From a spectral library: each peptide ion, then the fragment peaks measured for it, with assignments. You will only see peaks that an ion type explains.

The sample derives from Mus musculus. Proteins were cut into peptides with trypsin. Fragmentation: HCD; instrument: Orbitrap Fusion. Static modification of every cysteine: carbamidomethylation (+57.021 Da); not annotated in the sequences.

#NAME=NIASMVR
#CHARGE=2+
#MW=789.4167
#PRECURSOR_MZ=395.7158
<104.053, 47> imm(M)
<158.092, 34> y1-NH3
<175.119, 197> y1
<200.139, 648> a2
<203.121, 27> int. MV-CO
<219.080, 27> int. SM
<228.134, 62> b2
<231.116, 23> int. MV
<257.161, 108> y2-NH3
<272.106, 97> int. ASM-H2O
<274.187, 71> y2
<282.146, 22> b3-NH3
<290.117, 46> int. ASM
<388.199, 40> y3-NH3
<405.228, 63> y3
<475.233, 22> y4-NH3
<492.260, 263> y4
<545.287, 67> y5-H2O
<563.297, 1000> y5
<676.379, 29> y6
Estimated confidence: 99%